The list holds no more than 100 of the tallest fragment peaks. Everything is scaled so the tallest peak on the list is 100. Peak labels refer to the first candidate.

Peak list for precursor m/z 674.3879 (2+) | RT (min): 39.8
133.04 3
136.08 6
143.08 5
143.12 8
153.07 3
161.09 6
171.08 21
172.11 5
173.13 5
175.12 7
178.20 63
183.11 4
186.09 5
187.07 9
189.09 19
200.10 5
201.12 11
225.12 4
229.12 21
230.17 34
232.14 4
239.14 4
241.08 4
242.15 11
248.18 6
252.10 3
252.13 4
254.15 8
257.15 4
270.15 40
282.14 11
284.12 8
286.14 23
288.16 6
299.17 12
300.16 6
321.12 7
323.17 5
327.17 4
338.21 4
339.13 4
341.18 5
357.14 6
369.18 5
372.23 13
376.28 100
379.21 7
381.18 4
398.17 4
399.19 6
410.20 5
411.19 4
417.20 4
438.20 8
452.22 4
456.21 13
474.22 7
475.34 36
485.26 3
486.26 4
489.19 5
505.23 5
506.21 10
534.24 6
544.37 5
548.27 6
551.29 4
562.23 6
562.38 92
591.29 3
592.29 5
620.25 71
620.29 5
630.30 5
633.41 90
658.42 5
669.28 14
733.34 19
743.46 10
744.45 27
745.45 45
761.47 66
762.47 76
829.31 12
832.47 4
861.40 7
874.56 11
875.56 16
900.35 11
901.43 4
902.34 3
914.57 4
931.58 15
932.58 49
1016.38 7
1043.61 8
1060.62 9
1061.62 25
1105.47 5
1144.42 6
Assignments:
376.28  y1
475.34  y2
562.38  y3
633.41  y4
761.47  y5
874.56  y6
931.58  y7
1060.62  y8
189.09  b2
288.16  b3
417.20  b4
474.22  b5
544.37  y3-H2O
743.46  y5-H2O
744.45  y5-NH3
372.23  y5-H2O 2+
171.08  b2-H2O
270.15  b3-H2O
399.19  b4-H2O
456.21  b5-H2O
161.09  a2
172.11  int. QA-CO
173.13  int. TV-CO
183.11  int. TV-H2O
187.07  int. EG
200.10  int. QA
201.12  int. TV
229.12  int. VE
242.15  int. IQ
282.14  int. EGI-H2O
286.14  int. VEG
299.17  int. GIQ
300.16  int. EGI
230.17  intact tag
Sequence: STVEGIQASVK[TMT6plex] (99%)
Molecular formula: C55[13C]4H103N14[15N]O20 | Error: +0.3 ppm | Intensity explained: 52% | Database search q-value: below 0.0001 | Taxon: Mus musculus | Order not fixed by the main ion series: S1-T2

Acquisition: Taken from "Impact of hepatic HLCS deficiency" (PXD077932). Sample source (organism): Mus musculus. The enzyme used for digestion was trypsin. The fragmentation method was HCD, and the measurements were made on Orbitrap Fusion Lumos.